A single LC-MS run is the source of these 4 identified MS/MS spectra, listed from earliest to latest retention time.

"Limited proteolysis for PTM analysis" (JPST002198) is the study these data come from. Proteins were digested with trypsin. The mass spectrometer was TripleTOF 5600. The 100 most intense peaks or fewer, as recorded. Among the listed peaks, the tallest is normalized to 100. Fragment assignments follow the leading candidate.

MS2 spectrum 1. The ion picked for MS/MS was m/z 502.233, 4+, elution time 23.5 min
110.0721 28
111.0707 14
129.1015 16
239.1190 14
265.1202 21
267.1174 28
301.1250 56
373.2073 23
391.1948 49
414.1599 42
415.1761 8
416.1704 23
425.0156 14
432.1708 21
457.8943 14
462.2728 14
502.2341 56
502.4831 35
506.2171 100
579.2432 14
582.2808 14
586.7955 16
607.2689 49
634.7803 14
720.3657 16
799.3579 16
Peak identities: 391.1948 y3 | 506.2171 y4 | 607.2689 y5 | 720.3657 y6 | 301.1250 b2 | 432.1708 b3 | 579.2432 b4 | 414.1599 b3-18 | 634.7803 b10-18^2+ | 799.3579 b13-18^2+ | 502.2341 precursor^4+ | 110.0721 imm. H | 502.4831 precursor^4+ M+1
Proposed peptide: HYMFHTKPEDLTDSER
Reliability: 0.90
Protein's organism: Escherichia coli; Measured neutral mass: 2004.903 Da; Residues the ladder does not order: H1-Y2, H5-D10, S14-R16

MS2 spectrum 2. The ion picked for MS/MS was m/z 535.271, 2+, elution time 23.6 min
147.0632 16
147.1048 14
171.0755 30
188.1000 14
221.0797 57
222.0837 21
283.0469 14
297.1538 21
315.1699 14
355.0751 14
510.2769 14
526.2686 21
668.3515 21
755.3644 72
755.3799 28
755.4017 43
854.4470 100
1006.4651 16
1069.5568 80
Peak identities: 668.3515 y5 | 755.3799 y6 | 854.4470 y7 | 315.1699 b3 | 297.1538 b3-18 | 188.1000 a2 | 526.2686 precursor-18^2+
Proposed peptide: NTVSQMVYK
Reliability: 0.90
Protein's organism: Escherichia coli; Measured neutral mass: 1068.527 Da; Residues the ladder does not order: N1-T2, Q5-K9

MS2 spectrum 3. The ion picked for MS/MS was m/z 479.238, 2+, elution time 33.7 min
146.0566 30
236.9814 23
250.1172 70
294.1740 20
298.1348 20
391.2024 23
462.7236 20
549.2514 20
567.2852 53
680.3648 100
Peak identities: 567.2852 y5 | 680.3648 y6 | 391.2024 b3 | 250.1172 a2
Proposed peptide: NYLSDAFK
Reliability: 0.90
Protein's organism: Escherichia coli; Measured neutral mass: 956.461 Da; Residues the ladder does not order: N1-Y2, S4-K8

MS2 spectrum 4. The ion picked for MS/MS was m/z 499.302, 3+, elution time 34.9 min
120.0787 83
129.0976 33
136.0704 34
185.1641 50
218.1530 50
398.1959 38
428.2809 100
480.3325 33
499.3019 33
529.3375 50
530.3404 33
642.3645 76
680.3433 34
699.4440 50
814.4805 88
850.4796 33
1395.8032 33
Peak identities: 218.1530 y2 | 428.2809 y4 | 529.3375 y5 | 699.4440 y7 | 814.4805 y8 | 642.3645 y12^2+ | 185.1641 a2 | 499.3019 precursor^3+ | 530.3404 y5 M+1
Proposed peptide: VIKPIMDGLTPIAK
Reliability: 0.90
Protein's organism: Escherichia coli; Measured neutral mass: 1494.884 Da; Residues the ladder does not order: V1-I2, K3-M6, G8-L9, P11-I12, A13-K14